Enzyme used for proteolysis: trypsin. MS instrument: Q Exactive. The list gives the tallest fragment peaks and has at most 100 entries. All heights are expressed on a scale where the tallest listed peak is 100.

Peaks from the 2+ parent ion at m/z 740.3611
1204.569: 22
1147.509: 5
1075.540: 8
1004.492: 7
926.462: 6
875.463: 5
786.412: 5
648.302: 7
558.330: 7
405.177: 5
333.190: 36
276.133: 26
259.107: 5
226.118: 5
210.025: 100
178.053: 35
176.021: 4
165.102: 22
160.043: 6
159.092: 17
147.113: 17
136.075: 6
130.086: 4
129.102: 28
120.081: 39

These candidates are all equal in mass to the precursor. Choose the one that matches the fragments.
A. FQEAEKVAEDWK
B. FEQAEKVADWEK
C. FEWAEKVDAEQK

A, sequence FQEAEKVAEDWK.

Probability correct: 0.99
Annotation: F immonium = 120.081, y1-H2O = 129.102, y1-NH3 = 130.086, y1 = 147.113, W immonium = 159.092, b2-NH3 = 259.107, b2 = 276.133, y2 = 333.190, b3 = 405.177, y5 = 648.302, y7 = 875.463, y8 = 1004.492, y9 = 1075.540, b10 = 1147.509, y10 = 1204.569